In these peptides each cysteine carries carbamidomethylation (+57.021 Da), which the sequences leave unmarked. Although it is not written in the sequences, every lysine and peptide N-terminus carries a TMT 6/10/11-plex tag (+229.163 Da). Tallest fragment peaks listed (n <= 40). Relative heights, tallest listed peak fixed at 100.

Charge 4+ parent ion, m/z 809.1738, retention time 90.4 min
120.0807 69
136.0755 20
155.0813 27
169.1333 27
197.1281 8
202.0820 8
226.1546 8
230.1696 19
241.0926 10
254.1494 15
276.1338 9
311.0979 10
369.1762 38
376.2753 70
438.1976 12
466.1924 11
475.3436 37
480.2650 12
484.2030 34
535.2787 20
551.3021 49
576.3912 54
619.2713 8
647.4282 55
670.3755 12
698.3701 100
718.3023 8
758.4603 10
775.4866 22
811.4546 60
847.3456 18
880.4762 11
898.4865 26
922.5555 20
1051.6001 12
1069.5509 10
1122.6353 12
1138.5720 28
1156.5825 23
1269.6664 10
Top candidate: SYAFLSNGSLPVPGVDDYAEFQATVK (prob. 99%)
Calculated monoisotopic mass: 3232.6698 Da | Precursor mass error: -1.1 ppm | Intensity explained: 90% | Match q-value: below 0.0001 | Precursor neutral mass: 3232.666 Da
Peak annotations:
  376.2753 y(1)
  475.3436 y(2)
  576.3912 y(3)
  647.4282 y(4)
  775.4866 y(5)
  922.5555 y(6)
  1051.6001 y(7)
  1122.6353 y(8)
  480.2650 b(2)
  551.3021 b(3)
  698.3701 b(4)
  811.4546 b(5)
  898.4865 b(6)
  1069.5509 b(8)
  1156.5825 b(9)
  1269.6664 b(10)
  758.4603 y(5)-NH3
  880.4762 b(6)-H2O
  1138.5720 b(9)-H2O
  670.3755 a(4)
  155.0813 int(PG)
  169.1333 int(PV-CO)
  197.1281 int(PV)
  202.0820 int(SN)
  254.1494 int(VPG)
  276.1338 int(FQ)
  369.1762 int(PGVD)
  484.2030 int(PGVDD)
  120.0807 immonium F
  136.0755 immonium Y
  230.1696 tag ion

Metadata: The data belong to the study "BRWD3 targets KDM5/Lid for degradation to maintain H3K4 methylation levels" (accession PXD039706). The sample was taken from Drosophila melanogaster. Digested with trypsin. MS2 spectra: HCD, acquired on Orbitrap Fusion.